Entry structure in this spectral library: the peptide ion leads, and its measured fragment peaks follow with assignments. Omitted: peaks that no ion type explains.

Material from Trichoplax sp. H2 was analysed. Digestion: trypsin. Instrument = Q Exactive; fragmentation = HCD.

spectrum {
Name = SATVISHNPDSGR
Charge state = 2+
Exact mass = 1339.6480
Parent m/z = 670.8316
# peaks
110.072 : 31 Imm-H
131.081 : 12 a2
159.076 : 9 b2
173.128 : 11 internal TV-CO
175.118 : 12 y1
201.124 : 11 internal TV
225.099 : 8 internal SH
242.113 : 52 b3-H2O
260.123 : 60 b3
319.172 : 69 y3
341.182 : 81 b4-H2O
359.193 : 32 b4
391.676 : 12 y7++
435.193 : 32 y8++
491.738 : 31 y9++
531.258 : 55 y5
541.270 : 15 y10++
645.295 : 19 y6
782.348 : 43 y7
869.381 : 100 y8
982.468 : 76 y9
}
Posterior probability: 0.99

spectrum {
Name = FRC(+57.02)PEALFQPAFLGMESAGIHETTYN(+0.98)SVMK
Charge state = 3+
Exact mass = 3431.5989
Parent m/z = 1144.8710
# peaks
276.132 : 22 internal FQ
278.151 : 64 y2
287.148 : 10 b2-NH3
316.163 : 26 internal PAF
377.219 : 12 y3
464.254 : 100 y4
575.275 : 30 b9++
579.278 : 69 y5
605.770 : 32 y10++
606.272 : 34 y10++ M+1
659.318 : 20 b11++
690.298 : 11 b5
690.824 : 10 y12++
761.340 : 21 b6
769.857 : 21 y14++
809.379 : 21 b14-NH3++
874.423 : 35 b7
944.439 : 20 y8
1021.494 : 41 b8
1073.477 : 28 y9
1139.190 : 26 p-NH3+++
1149.545 : 98 b9
1210.539 : 42 y10
1317.626 : 12 b11
1337.634 : 11 b24-NH3++
1380.650 : 12 y12
1464.689 : 11 b12
1538.705 : 25 y14
1569.702 : 11 b28-NH3++
1577.779 : 11 b13
}
Posterior probability: 0.99

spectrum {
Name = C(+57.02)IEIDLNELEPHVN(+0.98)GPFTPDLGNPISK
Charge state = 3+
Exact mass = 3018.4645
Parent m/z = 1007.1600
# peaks
215.138 : 5 internal IE-CO
228.133 : 6 internal LN
229.117 : 7 internal ID
234.144 : 8 y2
235.118 : 7 internal PH
243.132 : 6 internal IE
246.126 : 100 a2
274.120 : 45 b2
342.200 : 11 internal IDL
343.159 : 5 internal DLN
403.162 : 58 b3
444.279 : 17 y4
449.211 : 7 internal PHVN(+0.98)
516.246 : 5 b4
615.342 : 6 y6
631.269 : 10 b5
728.431 : 11 y7
895.952 : 27 y17++
940.505 : 19 y9
1138.563 : 7 y21++
1195.102 : 6 y22++
1195.596 : 10 y22++ M+1
1252.619 : 11 y23++
1285.671 : 5 y12
1309.152 : 6 y24++
1342.694 : 18 y13
1365.169 : 5 y25-NH3++
1373.673 : 11 y25++
1457.724 : 13 y14
1556.788 : 5 y15
1790.906 : 10 y17
}
Posterior probability: 0.99